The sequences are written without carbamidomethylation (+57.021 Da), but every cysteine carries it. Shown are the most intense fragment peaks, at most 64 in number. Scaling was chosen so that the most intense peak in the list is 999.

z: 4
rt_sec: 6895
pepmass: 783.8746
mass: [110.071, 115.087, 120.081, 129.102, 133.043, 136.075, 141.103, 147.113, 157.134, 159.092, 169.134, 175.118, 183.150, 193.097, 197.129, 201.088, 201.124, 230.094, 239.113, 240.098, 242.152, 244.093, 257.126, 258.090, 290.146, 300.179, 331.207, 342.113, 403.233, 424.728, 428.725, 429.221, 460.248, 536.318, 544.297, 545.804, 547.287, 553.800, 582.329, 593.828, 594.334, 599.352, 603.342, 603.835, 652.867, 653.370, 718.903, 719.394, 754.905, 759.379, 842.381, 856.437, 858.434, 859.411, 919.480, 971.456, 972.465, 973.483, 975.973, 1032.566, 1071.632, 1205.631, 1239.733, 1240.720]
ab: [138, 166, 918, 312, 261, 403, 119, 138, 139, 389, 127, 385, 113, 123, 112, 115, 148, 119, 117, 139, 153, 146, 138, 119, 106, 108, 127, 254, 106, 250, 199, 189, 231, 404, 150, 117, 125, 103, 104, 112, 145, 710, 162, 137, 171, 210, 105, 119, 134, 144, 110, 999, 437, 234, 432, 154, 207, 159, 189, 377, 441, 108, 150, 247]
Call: LQETSNWLLSQQQADGSFQDPCPVLDR
Confidence: fairly confident
Intensity explained: 39%; Precursor neutral mass: 3131.469 Da; Order not fixed by the main ion series: L1-Q2, E3-W7, L9-Q19, P23-V24
Interpreted peaks: 175.118: y1+, 290.146: y2+, 403.233: y3+, 599.352: y5+, 300.179: y5++, 759.379: y6+, 856.437: y7+, 428.725: y7++, 971.456: y8+, 242.152: b2+, 859.411: b7+, 972.465: b8+, 582.329: y5-NH3+, 842.381: b7-NH3+, 244.093: int. ADG, 120.081: F immonium, 133.043: C(cam) immonium, 159.092: W immonium

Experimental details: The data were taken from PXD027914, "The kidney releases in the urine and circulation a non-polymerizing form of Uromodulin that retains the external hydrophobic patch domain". This sample is of Homo sapiens origin. Conditions of this sample: material: urine; method: Orbitrap Exploris 480, FAIMS 3 compensation voltages, 180 min gradient. The proteins underwent trypsin digestion. The method of fragmentation was HCD.